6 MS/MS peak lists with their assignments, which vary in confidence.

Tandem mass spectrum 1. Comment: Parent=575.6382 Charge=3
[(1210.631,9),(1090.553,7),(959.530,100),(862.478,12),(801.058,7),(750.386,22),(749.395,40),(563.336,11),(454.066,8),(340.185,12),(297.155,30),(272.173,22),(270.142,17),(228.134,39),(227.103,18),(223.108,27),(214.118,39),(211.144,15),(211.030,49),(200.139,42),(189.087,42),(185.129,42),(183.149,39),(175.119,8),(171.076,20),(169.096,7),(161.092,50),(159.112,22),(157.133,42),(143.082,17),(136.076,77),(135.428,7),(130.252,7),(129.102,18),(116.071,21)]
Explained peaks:
959.530: y8
136.076: imm Y
161.092: a2
189.087: b2
200.139: int(NL-CO)
749.395: y6
228.134: int(NL)
214.118: int(VN)
183.149: int(PI-CO)
272.173: y2
171.076: b2-H2O
270.142: b3-H2O
211.144: int(PI)
862.478: y7
563.336: y4
175.119: y1
Leading candidate: TSVNLSYPIGEYKPR isolated at M+1 (confident, 98%)
Bond coverage: 7 of 14

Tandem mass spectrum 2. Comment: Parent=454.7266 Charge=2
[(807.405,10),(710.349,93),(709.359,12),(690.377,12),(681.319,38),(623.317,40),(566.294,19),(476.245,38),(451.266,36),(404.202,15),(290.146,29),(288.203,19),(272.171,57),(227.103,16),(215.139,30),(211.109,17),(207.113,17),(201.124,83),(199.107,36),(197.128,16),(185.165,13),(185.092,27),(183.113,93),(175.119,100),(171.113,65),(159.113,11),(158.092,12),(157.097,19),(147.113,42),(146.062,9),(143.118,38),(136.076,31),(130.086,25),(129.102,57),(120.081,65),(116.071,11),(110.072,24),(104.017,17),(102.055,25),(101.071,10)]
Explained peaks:
175.119: y1
710.349: y6
120.081: imm F
171.113: a2
623.317: y5
476.245: y4
199.107: b2
290.146: y2
404.202: y7²⁺
158.092: y1-NH3
807.405: y7
Leading candidate: TPSFSVN(deam)R (confident, 99%)
Bond coverage: 6 of 7

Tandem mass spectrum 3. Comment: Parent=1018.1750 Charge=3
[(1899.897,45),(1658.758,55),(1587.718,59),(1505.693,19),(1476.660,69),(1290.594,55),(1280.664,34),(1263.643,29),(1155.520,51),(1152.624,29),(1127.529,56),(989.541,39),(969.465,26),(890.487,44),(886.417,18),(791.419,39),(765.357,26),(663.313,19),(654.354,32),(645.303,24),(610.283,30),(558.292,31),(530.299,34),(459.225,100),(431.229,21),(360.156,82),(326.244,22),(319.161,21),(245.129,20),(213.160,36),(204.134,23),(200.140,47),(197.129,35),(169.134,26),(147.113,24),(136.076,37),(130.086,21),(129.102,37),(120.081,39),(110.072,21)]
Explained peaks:
1587.718: b14
1127.529: a10
1658.758: b15
1155.520: b10
1899.897: b17
890.487: y7
989.541: y8
120.081: imm F
791.419: y6
129.102: y1-H2O
136.076: imm Y
1280.664: y10
654.354: y5
1152.624: y9
1263.643: y10-NH3
765.357: b6
969.465: b8
147.113: y1
110.072: imm H
130.086: y1-NH3
663.313: b12²⁺
886.417: b16²⁺
Leading candidate: DRHENIGFGEIGFDALQYVVHHEQLK isolated at M+1 (confident, 99%)
Bond coverage: 13 of 25

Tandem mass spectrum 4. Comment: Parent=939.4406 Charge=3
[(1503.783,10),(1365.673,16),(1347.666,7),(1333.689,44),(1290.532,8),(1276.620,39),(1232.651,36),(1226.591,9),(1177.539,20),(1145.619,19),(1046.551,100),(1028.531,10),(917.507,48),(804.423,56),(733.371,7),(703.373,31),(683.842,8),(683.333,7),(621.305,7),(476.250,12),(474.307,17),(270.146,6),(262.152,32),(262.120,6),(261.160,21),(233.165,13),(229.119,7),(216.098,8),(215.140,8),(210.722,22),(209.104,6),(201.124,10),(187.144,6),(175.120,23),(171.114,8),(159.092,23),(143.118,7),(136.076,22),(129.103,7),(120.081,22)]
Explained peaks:
175.120: y1
159.092: imm W
136.076: imm Y
120.081: imm F
1226.591: b11
1290.532: y10
209.104: b2
Leading candidate: AHILFEDGTIEWLTNEQMDFSYR isolated at M+1 (doubtful, 25%); else SSLDNVDEFYGQIAETEKASQEVQK isolated at M+1 (doubtful, 25%); else another sequence or form (tentative, 50%)
The evidence is split between these peptides.

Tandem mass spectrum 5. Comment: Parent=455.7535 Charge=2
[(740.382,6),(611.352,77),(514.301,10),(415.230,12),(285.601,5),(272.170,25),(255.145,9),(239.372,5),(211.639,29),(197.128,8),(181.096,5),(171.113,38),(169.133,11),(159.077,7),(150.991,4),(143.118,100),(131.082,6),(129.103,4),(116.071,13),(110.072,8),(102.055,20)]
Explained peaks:
143.118: a2
611.352: y5
171.113: b2
272.170: y2
102.055: imm E
415.230: y3
169.133: int(PV-CO)
514.301: y4
255.145: y2-NH3
197.128: int(PV)
740.382: y6
Leading candidate: GLEPVE(me)PR (fairly confident, 90%)
Bond coverage: 5 of 7

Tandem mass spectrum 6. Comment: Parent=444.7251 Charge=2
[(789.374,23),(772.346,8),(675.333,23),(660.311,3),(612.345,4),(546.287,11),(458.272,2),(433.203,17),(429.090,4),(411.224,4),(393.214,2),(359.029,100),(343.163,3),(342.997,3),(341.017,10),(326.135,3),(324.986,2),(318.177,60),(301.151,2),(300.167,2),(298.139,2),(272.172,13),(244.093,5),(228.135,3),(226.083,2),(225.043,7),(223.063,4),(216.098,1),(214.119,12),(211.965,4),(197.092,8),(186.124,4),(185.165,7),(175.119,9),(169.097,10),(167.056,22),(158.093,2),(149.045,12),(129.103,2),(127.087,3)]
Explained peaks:
318.177: y2
789.374: y6
675.333: y5
433.203: y3
214.119: b2
546.287: y4
175.119: y1
772.346: y6-NH3
197.092: b2-NH3
244.093: int(NE)
186.124: a2
326.135: b3-NH3
343.163: b3
226.083: int(NE-H2O)
158.093: y1-NH3
300.167: y2-H2O
301.151: y2-NH3
216.098: int(NE-CO)
Leading candidate: VNELDE(me)R (fairly confident, 90%)
Bond coverage: 6 of 6

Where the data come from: Source species: Bacillus subtilis subsp. subtilis str. 168. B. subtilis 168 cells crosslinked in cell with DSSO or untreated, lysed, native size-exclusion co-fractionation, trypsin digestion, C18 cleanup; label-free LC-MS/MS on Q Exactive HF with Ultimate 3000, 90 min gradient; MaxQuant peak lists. Enzyme used for proteolysis: trypsin.